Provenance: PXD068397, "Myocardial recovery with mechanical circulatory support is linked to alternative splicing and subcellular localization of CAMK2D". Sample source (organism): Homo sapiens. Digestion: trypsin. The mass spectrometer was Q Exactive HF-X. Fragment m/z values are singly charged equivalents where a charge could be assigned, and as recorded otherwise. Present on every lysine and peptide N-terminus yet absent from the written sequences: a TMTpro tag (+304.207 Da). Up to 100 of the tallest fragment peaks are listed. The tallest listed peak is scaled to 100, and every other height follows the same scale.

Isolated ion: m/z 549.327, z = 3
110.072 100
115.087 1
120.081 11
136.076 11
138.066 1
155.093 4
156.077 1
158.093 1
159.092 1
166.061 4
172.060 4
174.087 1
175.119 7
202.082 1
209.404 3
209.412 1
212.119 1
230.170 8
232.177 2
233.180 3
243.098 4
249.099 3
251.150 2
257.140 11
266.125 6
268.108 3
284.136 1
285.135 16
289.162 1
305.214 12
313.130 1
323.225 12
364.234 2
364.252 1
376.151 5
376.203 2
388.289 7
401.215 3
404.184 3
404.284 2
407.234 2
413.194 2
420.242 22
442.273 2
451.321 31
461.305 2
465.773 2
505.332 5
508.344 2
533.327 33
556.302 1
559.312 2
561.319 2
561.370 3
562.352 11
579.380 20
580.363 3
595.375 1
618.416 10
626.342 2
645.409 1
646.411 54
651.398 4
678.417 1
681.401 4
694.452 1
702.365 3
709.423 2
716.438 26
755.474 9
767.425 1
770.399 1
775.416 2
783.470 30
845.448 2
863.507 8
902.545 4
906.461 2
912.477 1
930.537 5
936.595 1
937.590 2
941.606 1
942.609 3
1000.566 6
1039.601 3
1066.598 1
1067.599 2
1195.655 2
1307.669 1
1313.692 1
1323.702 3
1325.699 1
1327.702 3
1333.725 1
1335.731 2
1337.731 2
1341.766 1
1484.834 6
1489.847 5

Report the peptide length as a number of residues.
8 residues long.

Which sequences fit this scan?
DLIHFHQK (99%)

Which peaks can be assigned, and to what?
  451.32 y1
  579.38 y2
  716.44 y3
  863.51 y4
  1000.57 y5
  420.24 b1
  533.33 b2
  646.41 b3
  783.47 b4
  930.54 b5
  465.77 b5++
  1067.60 b6
  1195.66 b7
  561.37 y2-H2O
  562.35 y2-NH3
  505.33 a2
  618.42 a3
  755.47 a4
  902.55 a5
  1039.60 a6
  251.15 internal IH
  257.14 internal HF-CO
  266.13 internal HQ
  285.14 internal HF
  364.23 internal LIH
  413.19 internal FHQ
  110.07 Imm-H
  120.08 Imm-F
  305.21 tag ion